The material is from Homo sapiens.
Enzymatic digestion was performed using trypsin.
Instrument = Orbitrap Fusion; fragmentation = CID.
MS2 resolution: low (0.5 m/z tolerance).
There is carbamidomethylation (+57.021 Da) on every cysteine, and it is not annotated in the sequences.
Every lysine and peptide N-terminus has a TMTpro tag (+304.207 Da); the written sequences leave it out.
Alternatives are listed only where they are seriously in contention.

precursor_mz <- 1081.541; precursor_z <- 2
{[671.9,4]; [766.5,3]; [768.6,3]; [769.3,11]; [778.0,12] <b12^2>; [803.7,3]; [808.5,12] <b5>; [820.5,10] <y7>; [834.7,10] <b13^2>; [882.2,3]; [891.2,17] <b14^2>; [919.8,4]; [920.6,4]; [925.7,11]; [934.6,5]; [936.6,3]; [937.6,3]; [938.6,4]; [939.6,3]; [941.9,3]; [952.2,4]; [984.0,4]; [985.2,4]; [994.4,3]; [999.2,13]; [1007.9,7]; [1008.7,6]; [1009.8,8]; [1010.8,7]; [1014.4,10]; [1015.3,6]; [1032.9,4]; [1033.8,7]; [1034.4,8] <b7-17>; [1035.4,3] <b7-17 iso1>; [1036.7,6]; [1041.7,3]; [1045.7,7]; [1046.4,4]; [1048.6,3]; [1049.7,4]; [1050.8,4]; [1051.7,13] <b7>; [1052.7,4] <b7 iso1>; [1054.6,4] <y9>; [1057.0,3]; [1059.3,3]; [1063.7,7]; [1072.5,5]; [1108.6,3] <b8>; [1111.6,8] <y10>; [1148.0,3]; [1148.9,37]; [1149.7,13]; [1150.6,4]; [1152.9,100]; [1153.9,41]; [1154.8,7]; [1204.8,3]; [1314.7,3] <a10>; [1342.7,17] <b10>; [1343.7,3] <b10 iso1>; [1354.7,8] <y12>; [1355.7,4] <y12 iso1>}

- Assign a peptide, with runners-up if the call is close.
  #1 TSSLDNEGPHPDLLSFE (confidence 99%)

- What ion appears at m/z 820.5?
  Assignment for m/z 820.5: y7, i.e. the last 7 residues (PDLLSFE), charge 1+.

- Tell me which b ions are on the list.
  b5, b7, b8, b10, b12, b13 and b14.

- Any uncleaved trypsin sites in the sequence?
  It has none.

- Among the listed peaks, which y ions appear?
  y7, y9, y10 and y12.